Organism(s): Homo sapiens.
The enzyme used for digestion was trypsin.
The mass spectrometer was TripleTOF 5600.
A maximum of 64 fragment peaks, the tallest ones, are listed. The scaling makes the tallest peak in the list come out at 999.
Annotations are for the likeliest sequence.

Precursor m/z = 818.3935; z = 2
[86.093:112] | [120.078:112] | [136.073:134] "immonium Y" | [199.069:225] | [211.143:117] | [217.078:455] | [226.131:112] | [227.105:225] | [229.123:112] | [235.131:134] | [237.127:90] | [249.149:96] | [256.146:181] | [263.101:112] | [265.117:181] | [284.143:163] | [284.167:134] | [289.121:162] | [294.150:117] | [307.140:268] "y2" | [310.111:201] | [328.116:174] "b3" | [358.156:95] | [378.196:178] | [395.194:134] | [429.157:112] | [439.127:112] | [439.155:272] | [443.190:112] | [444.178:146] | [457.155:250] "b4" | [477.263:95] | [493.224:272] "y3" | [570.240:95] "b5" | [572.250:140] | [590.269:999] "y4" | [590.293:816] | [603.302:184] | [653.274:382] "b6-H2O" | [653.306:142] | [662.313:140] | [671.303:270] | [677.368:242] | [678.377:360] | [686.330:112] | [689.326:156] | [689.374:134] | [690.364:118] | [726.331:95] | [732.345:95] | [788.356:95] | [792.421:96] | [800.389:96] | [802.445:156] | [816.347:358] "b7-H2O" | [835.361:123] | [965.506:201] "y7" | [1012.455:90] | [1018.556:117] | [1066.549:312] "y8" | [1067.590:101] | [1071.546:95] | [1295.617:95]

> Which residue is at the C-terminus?
Lysine (K)

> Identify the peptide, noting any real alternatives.
(pyro)-QESEITYLVPWC(cam)K
Estimated probability: 0.99
Competing matches: none close